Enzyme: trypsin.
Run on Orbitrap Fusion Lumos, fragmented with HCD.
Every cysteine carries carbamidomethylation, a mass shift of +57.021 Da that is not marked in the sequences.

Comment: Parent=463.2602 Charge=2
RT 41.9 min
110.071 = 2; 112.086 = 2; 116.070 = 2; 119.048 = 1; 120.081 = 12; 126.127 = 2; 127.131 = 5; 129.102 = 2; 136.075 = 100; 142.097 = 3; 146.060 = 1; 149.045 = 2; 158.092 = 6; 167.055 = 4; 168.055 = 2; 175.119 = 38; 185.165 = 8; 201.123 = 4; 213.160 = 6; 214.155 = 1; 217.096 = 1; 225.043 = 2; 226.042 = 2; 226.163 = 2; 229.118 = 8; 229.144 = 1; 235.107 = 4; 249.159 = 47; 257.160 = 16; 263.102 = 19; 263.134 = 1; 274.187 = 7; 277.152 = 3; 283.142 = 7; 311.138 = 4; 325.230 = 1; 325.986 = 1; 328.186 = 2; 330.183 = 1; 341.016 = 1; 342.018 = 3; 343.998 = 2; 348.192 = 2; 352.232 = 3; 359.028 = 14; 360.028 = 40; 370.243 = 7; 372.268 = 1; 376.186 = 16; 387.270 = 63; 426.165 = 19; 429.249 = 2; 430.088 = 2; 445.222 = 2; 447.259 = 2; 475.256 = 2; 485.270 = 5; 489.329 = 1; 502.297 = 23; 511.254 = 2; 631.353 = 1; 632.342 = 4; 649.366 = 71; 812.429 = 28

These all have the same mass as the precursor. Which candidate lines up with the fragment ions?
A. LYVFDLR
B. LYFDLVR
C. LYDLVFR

Option B. The counts of b and y ions that match are 4 for A, 7 for B and 4 for C.

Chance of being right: 0.99
Peak annotations: 112.086: imm R-NH3; 120.081: imm F; 136.075: imm Y; 158.092: y1-NH3; 175.119: y1; 185.165: internal LV-CO; 201.123: internal DL-CO; 213.160: internal LV; 229.118: internal DL; 235.107: internal FD-CO; 249.159: a2; 257.160: y2-NH3; 263.102: internal FD; 274.187: y2; 277.152: b2; 283.142: internal YF-CO; 311.138: internal YF; 328.186: internal DLV; 370.243: y3-NH3; 376.186: internal FDL; 387.270: y3; 426.165: internal YFD; 475.256: internal FDLV; 485.270: y4-NH3; 502.297: y4; 631.353: y5-H2O; 632.342: y5-NH3; 649.366: y5; 812.429: y6